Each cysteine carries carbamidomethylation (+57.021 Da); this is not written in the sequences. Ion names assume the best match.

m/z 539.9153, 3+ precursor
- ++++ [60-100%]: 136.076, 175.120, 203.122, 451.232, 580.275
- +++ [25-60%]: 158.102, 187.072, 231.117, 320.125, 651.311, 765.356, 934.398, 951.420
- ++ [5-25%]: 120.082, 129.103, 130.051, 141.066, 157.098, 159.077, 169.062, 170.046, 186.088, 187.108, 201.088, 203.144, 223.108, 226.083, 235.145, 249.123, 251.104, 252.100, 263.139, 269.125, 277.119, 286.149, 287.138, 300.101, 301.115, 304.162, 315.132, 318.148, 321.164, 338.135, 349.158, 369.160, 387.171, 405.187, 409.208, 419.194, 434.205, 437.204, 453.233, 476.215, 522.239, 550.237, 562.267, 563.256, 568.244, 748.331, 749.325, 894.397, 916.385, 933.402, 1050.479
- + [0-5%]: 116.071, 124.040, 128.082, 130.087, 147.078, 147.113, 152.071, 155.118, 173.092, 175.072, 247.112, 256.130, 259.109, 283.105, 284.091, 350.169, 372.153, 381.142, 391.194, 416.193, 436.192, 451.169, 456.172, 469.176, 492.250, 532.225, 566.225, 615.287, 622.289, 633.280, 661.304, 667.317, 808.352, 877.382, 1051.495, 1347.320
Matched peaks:
175.120,y1
304.162,y2
451.232,y3
580.275,y4
651.311,y5
765.356,y6
894.397,y7
951.420,y8
476.215,y8²⁺
1050.479,y9
231.117,b2
318.148,b3
405.187,b4
568.244,b5
667.317,b6
286.149,y2-H2O
287.138,y2-NH3
434.205,y3-NH3
562.267,y4-H2O
563.256,y4-NH3
748.331,y6-NH3
877.382,y7-NH3
933.402,y8-H2O
934.398,y8-NH3
387.171,b4-H2O
550.237,b5-H2O
203.122,a2
129.103,int. VG-CO
147.078,int. SS-CO
157.098,int. VG
159.077,int. GE-CO
169.062,int. GE-H2O
173.092,int. AE-CO
175.072,int. SS
186.088,int. NA
187.072,int. GE
187.108,int. VS
201.088,int. AE
223.108,int. SY-CO
235.145,int. YV-CO
249.123,int. EF-CO
251.104,int. SY
259.109,int. EF-H2O
263.139,int. YV
277.119,int. EF
283.105,int. GEN-H2O
301.115,int. GEN
315.132,int. ENA
320.125,int. SSY-H2O
338.135,int. SSY
372.153,int. GENA
437.204,int. VSSY
120.082,immonium F
136.076,immonium Y
Peptide call: MVSSYVGENAEFER (confidence 0.99)
Molecular formula: C69H104N18O25S
Matched intensity: 79%
Cleavages seen: 12 of 13
From protein: Succinyl-CoA:3-ketoacid coenzyme A transferase 1, mitochondrial (OXCT1, P55809)
Position in protein: 111-124
Protein's organism: Homo sapiens
Order not fixed by the main ion series: M1-V2

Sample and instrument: The origin of the sample is Homo sapiens. Experimental condition: strain: Huh7; material: cells; extract: Flag immunoprecipitate, in-gel trypsin digest. The peptides come from proteins digested with trypsin. How were the spectra acquired? On Q Exactive HF-X, using HCD.